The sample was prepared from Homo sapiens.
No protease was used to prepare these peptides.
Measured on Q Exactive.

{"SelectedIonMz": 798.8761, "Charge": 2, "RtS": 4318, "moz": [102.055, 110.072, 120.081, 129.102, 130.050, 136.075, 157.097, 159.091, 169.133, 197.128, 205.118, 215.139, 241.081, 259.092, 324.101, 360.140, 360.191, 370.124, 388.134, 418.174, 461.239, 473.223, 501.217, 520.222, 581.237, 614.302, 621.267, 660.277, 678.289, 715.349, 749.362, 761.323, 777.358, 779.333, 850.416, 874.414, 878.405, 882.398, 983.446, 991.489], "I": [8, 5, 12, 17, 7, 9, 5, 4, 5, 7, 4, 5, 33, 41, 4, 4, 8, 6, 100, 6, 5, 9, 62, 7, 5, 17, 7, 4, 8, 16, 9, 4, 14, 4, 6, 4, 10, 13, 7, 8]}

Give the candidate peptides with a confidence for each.
(ac)-SEEIITPVYC(cam)TGVS (confidence 99%)

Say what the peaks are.
a1 at 102.055, int. GV-CO at 129.102, b1 at 130.050, imm(Y) at 136.075, int. GV at 157.097, int. PV-CO at 169.133, int. PV at 197.128, y2 at 205.118, int. IT at 215.139, b2-H2O at 241.081, b2 at 259.092, int. YC(cam) at 324.101, a3 at 360.140, int. PVY at 360.191, b3-H2O at 370.124, b3 at 388.134, int. C(cam)TGV at 418.174, int. TPVY at 461.239, a4 at 473.223, b4 at 501.217, int. PVYC(cam) at 520.222, b5 at 614.302, int. PVYC(cam)T at 621.267, int. PVYC(cam)TG at 678.289, b6 at 715.349, y8 at 882.398, y9 at 983.446

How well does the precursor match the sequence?
The calculated m/z equals 798.8767; accordingly, the error equals -0.8 ppm.

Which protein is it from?
Calpain-1 catalytic subunit (CAPN1, P07384), residues 2 to 15.